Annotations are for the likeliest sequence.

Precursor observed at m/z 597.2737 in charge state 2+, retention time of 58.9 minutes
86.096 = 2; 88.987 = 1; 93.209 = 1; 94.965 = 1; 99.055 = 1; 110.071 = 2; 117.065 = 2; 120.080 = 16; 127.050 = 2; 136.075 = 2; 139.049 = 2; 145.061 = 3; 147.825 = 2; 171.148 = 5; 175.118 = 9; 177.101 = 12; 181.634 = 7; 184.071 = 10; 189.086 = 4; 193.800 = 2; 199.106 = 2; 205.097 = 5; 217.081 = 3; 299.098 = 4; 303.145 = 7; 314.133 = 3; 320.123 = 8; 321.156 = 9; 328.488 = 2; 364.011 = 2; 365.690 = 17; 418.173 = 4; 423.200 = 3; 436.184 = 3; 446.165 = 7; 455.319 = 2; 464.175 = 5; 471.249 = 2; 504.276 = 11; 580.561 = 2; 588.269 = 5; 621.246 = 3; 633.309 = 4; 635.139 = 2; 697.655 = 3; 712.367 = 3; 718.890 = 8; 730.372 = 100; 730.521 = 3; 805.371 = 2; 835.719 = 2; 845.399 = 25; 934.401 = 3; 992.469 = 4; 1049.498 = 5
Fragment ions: 175.118: y(1), 504.276: y(4), 633.309: y(5), 730.372: y(6), 365.690: y(6)^2, 845.399: y(7), 423.200: y(7)^2, 992.469: y(8), 1049.498: y(9), 145.061: b(2), 464.175: b(5), 712.367: y(6)-H2O, 127.050: b(2)-H2O, 184.071: b(3)-H2O, 446.165: b(5)-H2O, 117.065: a(2), 436.184: a(5), 588.269: precursor-H2O^2, 177.101: internal GF-CO, 189.086: internal ES-CO, 205.097: internal GF, 217.081: internal ES, 314.133: internal PES, 320.123: internal GFD, 86.096: L/I immonium, 120.080: F immonium
Rank 1: GSGFDPESLER
Est. probability: 99%
Precursor error: -2.7 ppm
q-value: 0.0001
Observed mass: 1192.533 Da

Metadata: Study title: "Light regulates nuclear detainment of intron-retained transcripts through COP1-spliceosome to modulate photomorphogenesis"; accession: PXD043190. Organism: Arabidopsis thaliana. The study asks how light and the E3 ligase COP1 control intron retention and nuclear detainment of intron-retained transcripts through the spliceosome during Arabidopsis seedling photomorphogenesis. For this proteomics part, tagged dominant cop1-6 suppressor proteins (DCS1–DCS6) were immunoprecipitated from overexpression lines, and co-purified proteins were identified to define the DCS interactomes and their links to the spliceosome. Sample details: genotype: DCS1 overexpression (YFP tag); treatment: immunoprecipitation bait DCS1 (YFP tag). The proteins had been digested by trypsin. Run on Orbitrap Fusion, fragmented with HCD.